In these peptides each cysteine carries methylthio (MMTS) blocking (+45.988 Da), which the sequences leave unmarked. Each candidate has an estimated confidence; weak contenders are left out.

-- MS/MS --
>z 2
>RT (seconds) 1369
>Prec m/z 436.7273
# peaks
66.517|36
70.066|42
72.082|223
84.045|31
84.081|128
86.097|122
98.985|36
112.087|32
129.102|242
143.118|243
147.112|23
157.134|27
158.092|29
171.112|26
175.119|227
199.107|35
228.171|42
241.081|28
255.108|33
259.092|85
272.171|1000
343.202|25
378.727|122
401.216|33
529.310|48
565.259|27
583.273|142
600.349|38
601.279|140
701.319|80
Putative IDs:
1. EEVKDPR (0.70)
2. none of these (0.30)
Explained peaks: {"imm(P)": 70.066, "imm(V)": 72.082, "imm(E-18)": 84.045, "imm(K-17)": 84.081, "imm(R-17)": 112.087, "y1-17": 158.092, "y1": 175.119, "internal VK": 228.171, "b2-18": 241.081, "b2": 259.092, "y2": 272.171, "b5-18": 583.273, "b5": 601.279}

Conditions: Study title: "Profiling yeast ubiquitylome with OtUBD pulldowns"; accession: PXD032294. The sample originates from Saccharomyces cerevisiae. Digestion: trypsin. Spectrometer: Q Exactive.